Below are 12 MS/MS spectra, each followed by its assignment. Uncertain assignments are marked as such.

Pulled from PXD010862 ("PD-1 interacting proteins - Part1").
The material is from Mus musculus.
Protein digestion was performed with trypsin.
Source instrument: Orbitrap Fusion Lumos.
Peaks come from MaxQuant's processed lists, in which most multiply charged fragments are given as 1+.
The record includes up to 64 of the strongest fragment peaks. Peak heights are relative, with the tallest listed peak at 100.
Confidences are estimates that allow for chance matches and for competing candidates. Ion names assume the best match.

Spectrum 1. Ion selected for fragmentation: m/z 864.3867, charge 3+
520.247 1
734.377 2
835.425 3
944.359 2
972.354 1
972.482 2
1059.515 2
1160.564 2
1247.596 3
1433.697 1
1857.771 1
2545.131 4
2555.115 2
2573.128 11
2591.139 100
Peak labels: no assignments
Rank 1: no confident match

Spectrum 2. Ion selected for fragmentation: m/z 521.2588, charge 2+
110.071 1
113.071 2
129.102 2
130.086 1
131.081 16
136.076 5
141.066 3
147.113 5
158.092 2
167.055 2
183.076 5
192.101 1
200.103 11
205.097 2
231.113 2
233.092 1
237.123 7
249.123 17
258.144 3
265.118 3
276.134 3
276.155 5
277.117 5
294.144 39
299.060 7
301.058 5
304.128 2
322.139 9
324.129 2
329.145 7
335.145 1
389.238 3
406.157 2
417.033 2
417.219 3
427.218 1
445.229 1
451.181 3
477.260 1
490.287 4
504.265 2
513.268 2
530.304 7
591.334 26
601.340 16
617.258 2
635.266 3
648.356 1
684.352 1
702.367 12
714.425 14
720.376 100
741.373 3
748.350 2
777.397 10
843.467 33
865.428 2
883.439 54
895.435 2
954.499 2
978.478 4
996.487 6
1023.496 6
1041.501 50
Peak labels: {"y6": 720.376, "y7": 883.439, "parent": 1041.501, "a2": 294.144, "y5": 591.334, "a1": 131.081, "y6-H2O": 702.367, "b2": 322.139, "y2": 276.155, "imm. Y": 136.076, "y1": 147.113, "y4": 490.287, "b3": 451.181, "y3": 389.238, "b5-H2O": 635.266, "y2-H2O": 258.144, "b2-H2O": 304.128, "b6-H2O": 748.350, "y1-H2O": 129.102, "y7-H2O": 865.428, "internal-ETTL": 445.229, "y1-NH3": 130.086}
Rank 1: [Carbamidomethyl]-TYETTLEK 85% / another sequence or form 15%
Matched intensity: 62% | Bonds covered: 7 of 7 | Protein: Albumin (ALB, P02768)

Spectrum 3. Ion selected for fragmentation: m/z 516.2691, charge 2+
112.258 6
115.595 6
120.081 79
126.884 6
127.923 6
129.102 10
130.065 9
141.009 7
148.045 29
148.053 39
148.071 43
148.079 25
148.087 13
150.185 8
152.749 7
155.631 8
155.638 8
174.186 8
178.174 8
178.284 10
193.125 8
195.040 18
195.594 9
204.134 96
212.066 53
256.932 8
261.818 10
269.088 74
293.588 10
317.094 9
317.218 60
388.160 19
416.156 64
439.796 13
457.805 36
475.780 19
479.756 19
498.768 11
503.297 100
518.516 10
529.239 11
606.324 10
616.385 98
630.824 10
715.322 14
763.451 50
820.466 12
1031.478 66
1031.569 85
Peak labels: {"y4": 503.297, "y5": 616.385, "y2": 204.134, "imm. F": 120.081, "b3": 269.088, "b4": 416.156, "y3": 317.218, "b2": 212.066, "y6": 763.451, "a4": 388.160, "b2-NH3": 195.040, "b6": 715.322, "y7": 820.466, "b5": 529.239, "y1-H2O": 129.102}
Rank 1: N[Ammonia-loss]NGFIWIGK 40% / NN[Ammonia-loss]GFIWIGK 35% / another sequence or form 25%
The doubt is over which residue is modified.

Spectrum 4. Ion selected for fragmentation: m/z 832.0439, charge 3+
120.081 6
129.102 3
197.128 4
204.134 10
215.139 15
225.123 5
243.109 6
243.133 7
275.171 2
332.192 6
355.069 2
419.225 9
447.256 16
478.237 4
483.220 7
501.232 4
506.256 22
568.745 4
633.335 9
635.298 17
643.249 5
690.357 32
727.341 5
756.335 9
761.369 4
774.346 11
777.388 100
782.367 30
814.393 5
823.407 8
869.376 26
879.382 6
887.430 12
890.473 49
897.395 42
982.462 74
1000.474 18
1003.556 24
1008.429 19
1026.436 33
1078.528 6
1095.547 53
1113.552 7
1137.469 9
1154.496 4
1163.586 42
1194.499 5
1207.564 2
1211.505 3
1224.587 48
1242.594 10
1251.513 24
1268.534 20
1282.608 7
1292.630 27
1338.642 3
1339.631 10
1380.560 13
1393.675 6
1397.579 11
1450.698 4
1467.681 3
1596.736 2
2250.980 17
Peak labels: no assignments
Rank 1: none found

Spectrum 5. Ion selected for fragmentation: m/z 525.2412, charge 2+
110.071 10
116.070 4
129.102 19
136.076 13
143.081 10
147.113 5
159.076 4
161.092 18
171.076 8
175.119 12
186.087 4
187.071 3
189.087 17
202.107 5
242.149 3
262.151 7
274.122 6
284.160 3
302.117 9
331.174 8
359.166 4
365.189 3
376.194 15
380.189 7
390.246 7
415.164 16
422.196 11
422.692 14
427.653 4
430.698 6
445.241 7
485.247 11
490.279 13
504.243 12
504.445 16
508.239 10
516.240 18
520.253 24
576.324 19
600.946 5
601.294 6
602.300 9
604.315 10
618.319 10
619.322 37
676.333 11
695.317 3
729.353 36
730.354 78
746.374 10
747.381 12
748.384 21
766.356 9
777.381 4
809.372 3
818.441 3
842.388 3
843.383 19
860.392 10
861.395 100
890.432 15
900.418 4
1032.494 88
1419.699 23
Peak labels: {"y7": 861.395, "y6-NH3": 729.353, "y1-H2O": 129.102, "y7-H2O": 843.383, "parent-H2O(2+)": 516.240, "a2": 161.092, "b2": 189.087, "y7-NH3(2+)": 422.692, "y7-H2O(2+)": 422.196, "y6": 746.374, "y5": 618.319, "b2-H2O": 171.076, "y5-NH3": 601.294, "y1": 147.113}
Rank 1: TSDQDQS[Formyl]LK 85% / another sequence or form 15%
Matched intensity: 32% | Bonds covered: 4 of 8 | Protein: T-lymphocyte surface antigen Ly-9 (Ly9, Q01965)

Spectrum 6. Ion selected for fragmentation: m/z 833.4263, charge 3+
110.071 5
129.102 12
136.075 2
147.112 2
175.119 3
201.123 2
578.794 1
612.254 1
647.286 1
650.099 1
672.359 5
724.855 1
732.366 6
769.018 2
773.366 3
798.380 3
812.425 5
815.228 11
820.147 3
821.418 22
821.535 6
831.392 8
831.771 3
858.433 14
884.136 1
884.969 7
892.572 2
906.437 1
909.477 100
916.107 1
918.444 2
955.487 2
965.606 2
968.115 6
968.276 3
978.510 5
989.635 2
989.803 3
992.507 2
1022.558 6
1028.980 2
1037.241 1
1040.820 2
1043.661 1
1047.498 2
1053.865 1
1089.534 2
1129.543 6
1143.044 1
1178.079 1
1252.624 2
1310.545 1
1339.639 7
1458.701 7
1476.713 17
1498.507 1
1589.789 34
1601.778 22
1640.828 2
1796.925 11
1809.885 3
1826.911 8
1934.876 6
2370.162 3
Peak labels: {"y8": 909.477, "b14": 1589.789, "b13": 1476.713, "b7": 858.433, "y16": 1826.911, "b13-H2O": 1458.701, "b12": 1339.639, "y9": 1022.558, "imm. H": 110.071, "b6": 672.359, "y7": 812.425, "y21": 2370.162, "y16-NH3": 1809.885, "y1": 175.119, "y15": 1640.828, "b11": 1252.624, "b8": 955.487}
Rank 1: KIS[Formyl]SEVWPPAESHLPPESQPVR 20% / KISS[Formyl]EVWPPAESHLPPESQPVR 20% / another sequence or form 60%
The doubt is over which residue is modified.

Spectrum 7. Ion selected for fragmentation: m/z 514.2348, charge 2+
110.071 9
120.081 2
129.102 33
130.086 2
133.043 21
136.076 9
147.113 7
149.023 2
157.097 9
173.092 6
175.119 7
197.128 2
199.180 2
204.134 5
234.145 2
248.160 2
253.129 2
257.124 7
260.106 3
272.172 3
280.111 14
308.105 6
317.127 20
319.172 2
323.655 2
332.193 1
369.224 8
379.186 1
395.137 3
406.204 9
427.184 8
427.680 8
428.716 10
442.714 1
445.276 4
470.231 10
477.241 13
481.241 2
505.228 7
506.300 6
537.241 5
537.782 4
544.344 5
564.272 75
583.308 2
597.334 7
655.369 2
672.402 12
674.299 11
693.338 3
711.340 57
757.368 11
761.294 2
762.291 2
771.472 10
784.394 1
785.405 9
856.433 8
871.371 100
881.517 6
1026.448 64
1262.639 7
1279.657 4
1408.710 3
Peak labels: {"y8": 871.371, "y6": 564.272, "y7": 711.340, "a2": 129.102, "imm. C(cam)": 133.043, "b3": 317.127, "internal-C[Carbamidomethyl]F-CO": 280.111, "y5": 477.241, "y4": 406.204, "b2": 157.097, "y8-H2O(2+)": 427.184, "y8-NH3(2+)": 427.680, "y1": 175.119, "parent-H2O(2+)": 505.228, "internal-C[Carbamidomethyl]F": 308.105, "internal-C[Carbamidomethyl]FS": 395.137, "internal-VC[Carbamidomethyl]": 260.106, "imm. F": 120.081, "y3": 319.172}
Rank 1: GVC[Carbamidomethyl]FSASGSR 99%
Matched intensity: 58% | Bonds covered: 7 of 9

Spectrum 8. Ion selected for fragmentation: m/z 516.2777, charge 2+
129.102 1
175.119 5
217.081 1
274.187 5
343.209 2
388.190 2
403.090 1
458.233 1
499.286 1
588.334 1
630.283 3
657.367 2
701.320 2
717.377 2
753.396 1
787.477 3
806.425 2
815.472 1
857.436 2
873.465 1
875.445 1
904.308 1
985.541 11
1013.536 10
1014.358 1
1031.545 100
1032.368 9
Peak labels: no assignments
Rank 1: none found

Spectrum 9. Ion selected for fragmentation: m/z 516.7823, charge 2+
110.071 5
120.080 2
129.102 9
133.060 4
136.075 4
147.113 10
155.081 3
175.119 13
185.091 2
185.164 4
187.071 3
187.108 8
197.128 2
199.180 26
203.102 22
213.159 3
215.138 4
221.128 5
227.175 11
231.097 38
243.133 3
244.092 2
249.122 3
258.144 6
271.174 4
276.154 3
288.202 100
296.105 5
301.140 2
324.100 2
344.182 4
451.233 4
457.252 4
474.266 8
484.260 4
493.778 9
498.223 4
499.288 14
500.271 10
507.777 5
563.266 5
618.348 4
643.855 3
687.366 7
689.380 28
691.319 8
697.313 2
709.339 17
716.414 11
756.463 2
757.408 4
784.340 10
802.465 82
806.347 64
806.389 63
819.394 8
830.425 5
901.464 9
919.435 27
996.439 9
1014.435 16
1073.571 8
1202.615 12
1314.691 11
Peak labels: {"y7": 802.465, "b2": 231.097, "y6": 689.380, "a2": 203.102, "y1": 147.113, "y1-H2O": 129.102, "y2-H2O": 258.144, "parent-H2O(2+)": 507.777, "b3": 344.182, "b7": 757.408, "y8-H2O(2+)": 457.252, "y5": 618.348, "y2": 276.154}
Rank 1: TELADKVT[Formyl]K 90%
Matched intensity: 28% | Bonds covered: 5 of 8 | Protein: Myosin-9 (Myh9, Q8VDD5)

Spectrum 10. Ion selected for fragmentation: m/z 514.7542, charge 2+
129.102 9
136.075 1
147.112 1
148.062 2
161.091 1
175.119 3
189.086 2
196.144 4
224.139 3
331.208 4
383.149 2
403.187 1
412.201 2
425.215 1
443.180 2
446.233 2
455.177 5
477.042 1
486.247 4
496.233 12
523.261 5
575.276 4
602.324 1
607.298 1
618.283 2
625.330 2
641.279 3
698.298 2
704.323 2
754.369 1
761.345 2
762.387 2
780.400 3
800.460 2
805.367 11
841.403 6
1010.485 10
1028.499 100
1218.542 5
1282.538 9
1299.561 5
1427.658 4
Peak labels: no assignments
Rank 1: no confident match

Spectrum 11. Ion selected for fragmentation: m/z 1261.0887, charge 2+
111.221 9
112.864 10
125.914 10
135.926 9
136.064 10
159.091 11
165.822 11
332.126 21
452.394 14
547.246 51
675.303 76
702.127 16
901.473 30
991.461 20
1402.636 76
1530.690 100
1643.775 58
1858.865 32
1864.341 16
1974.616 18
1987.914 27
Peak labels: {"y12": 1530.690, "y5": 675.303, "y11": 1402.636, "y13": 1643.775, "y4": 547.246, "y15": 1858.865, "y7": 901.473, "y16": 1987.914, "b3-H2O": 332.126, "b9": 991.461}
Rank 1: DFSALESQLQDT[Formyl]QELLQEENR 35% / another sequence or form 65%

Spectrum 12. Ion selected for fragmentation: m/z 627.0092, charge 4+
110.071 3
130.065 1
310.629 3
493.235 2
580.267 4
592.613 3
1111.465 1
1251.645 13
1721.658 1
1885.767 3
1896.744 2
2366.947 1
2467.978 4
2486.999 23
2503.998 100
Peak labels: {"y6": 580.267, "b7(2+)": 310.629, "imm. H": 110.071, "y19": 1885.767, "y5": 493.235, "b19-H2O": 1721.658, "y12": 1111.465}
Rank 1: HGSGSGHS[Formyl]SSYGQHGSGSGWSSSSGR 10% / HGSGSGHSS[Formyl]SYGQHGSGSGWSSSSGR 10% / HGSGSGHSSS[Formyl]YGQHGSGSGWSSSSGR 10% / another sequence or form 70%
The doubt is over which residue is modified.